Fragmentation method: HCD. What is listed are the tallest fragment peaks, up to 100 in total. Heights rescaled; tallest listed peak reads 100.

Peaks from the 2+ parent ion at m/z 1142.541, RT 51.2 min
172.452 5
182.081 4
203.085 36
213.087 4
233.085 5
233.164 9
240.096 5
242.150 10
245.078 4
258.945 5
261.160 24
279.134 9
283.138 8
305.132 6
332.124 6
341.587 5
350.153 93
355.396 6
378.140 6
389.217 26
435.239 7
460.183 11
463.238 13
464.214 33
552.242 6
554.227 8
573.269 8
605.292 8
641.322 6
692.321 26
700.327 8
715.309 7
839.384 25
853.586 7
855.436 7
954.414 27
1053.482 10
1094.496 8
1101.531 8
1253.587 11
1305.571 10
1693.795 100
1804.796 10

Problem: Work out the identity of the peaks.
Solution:
  389.22 y3 +NQK
  605.29 y5 +TN(deam)
  692.32 y6 +S
  839.38 y7 +F
  954.41 y8 +D
  1053.48 y9 +V
  1253.59 y11 +SL
  1693.80 y15
  203.09 b2 +AM
  350.15 b3 +F
  463.24 b4 +L
  435.24 a4
  213.09 internal-PD
  233.16 internal-FL-CO
  242.15 internal-LQ
  261.16 internal-FL

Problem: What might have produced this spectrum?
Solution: AMFLQPDLDSLVDFSTN(deam)NQK - 95%

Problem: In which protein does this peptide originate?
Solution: Myb-binding protein 1A (MYBBP1A, Q9BQG0), residues 412 to 431.

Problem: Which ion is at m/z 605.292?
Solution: The peak at m/z 605.292 is assigned to y5, which represents the last 5 residues (TNNQK), charge 1+.

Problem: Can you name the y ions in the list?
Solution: y3, y5, y6, y7, y8, y9, y11 and y15.